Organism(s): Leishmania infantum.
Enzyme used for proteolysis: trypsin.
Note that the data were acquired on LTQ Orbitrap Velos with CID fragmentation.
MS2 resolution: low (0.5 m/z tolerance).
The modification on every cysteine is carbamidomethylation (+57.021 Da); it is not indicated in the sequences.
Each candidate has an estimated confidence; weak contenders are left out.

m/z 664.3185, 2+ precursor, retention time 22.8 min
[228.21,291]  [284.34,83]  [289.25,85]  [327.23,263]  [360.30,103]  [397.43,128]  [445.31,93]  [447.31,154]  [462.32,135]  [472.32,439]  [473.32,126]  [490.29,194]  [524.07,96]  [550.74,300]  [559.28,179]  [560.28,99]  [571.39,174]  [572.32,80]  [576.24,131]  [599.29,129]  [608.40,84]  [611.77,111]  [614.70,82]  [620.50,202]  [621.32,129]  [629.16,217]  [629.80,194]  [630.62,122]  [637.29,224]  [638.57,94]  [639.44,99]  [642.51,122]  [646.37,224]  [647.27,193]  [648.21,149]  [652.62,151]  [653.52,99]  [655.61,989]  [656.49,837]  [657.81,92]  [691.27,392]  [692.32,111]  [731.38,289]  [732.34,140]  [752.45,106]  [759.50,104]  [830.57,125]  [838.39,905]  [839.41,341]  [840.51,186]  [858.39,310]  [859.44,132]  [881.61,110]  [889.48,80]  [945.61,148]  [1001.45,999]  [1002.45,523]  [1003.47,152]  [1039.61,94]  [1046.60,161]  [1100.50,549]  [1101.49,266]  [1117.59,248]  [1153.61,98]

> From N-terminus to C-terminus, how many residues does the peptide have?
The peptide is 12 residues long.

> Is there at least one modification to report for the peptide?
None to report.

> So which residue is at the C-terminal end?
Arginine [R].

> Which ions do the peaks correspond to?
y3 +GGR at 289.25 | y4 +A at 360.30 | y5 +S at 447.31 | y6 +E at 576.24 | y7 +D at 691.27 | y8 +F at 838.39 | y9 +Y at 1001.45 | y10 +V at 1100.50 | y10 2+ at 550.74 | b2 +IN at 228.21 | b3 +V at 327.23 | b4 +Y at 490.29 | b5 +F at 637.29 | b6 +D at 752.45 | b9 +ESA at 1039.61 | b11 +GG at 1153.61 | y6-NH3 at 559.28 | b4-H2O at 472.32 | a4 at 462.32 | parent-H2O 2+ at 655.61 | y7 M+1 at 692.32 | y8 M+1 at 839.41 | y9 M+1 at 1002.45 | y10 M+1 at 1101.49

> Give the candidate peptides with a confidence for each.
1. INVYFDESAGGR [confident]

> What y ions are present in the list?
y3, y4, y5, y6, y7, y8, y9 and y10.

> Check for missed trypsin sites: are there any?
Missed cleavages: none.

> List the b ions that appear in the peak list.
b2, b3, b4, b5, b6, b9 and b11.

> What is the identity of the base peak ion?
That peak, m/z 1001.45, is y9: the last 9 residues (YFDESAGGR), charge 1+.